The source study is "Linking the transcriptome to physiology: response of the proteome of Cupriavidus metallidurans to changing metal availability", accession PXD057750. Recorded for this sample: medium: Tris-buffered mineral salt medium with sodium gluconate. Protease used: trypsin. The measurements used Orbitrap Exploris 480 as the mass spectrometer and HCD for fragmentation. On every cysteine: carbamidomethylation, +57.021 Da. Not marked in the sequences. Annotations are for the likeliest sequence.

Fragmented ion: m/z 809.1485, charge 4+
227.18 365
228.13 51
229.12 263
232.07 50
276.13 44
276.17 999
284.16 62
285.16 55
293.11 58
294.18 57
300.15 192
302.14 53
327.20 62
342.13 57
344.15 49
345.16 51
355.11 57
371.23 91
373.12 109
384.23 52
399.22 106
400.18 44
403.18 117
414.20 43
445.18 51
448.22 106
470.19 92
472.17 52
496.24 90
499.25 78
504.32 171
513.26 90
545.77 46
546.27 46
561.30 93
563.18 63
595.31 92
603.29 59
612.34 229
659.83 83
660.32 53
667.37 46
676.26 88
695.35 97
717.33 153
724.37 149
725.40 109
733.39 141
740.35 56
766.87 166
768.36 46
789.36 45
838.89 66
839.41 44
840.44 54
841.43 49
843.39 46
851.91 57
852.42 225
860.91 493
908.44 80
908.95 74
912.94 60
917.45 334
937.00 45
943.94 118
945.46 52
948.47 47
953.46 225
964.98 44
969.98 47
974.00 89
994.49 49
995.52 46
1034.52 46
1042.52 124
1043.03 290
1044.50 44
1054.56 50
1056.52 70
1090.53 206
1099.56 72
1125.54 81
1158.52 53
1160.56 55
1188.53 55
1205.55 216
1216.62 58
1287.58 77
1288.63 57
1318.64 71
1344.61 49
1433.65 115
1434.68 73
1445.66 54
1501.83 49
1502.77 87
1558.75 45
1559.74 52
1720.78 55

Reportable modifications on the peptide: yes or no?
No, none.

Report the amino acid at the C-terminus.
R, arginine.

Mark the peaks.
276.17,y2 +TR
448.22,y4 +GD
561.30,y5 +L
724.37,y6 +Y
852.42,y7 +Q
953.46,y8 +T
1090.53,y9 +H
545.77,y9(2+)
1205.55,y10 +D
603.29,y10(2+)
1318.64,y11 +I
659.83,y11(2+)
1433.65,y12 +D
717.33,y12(2+)
766.87,y13(2+) +V
1720.78,y15 +TS
860.91,y15(2+)
917.45,y16(2+) +I
974.00,y17(2+) +I
229.12,b2 +LD
300.15,b3 +A
399.22,b4 +V
513.26,b5 +N
612.34,b6 +V
840.44,b8 +ID
1056.52,b10 +TD
1287.58,b12 +CA
1188.53,y10-NH3
851.91,y15-H2O(2+)
908.44,y16-H2O(2+)
908.95,y16-NH3(2+)
964.98,y17-H2O(2+)
496.24,b5-NH3
595.31,b6-NH3
371.23,a4
227.18,internal II
232.07,internal CA
285.16,internal AVN
302.14,internal SVD
327.20,internal NVI
344.15,internal DID
345.16,internal CAI
384.23,internal AVNV
400.18,internal DAVN
403.18,internal TSVD
546.27,y9(2+) 13C

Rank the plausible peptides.
LDAVNVIDTDCAIITSVDIDHTQYLGDTR (confident, 99%)

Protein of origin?
Dihydrofolate synthase/folylpolyglutamate synthase (folC, Q1LKI6), residues 150 to 178.

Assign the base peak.
Ion y2 is the peak at m/z 276.17: the last 2 residues (TR), charge 1+.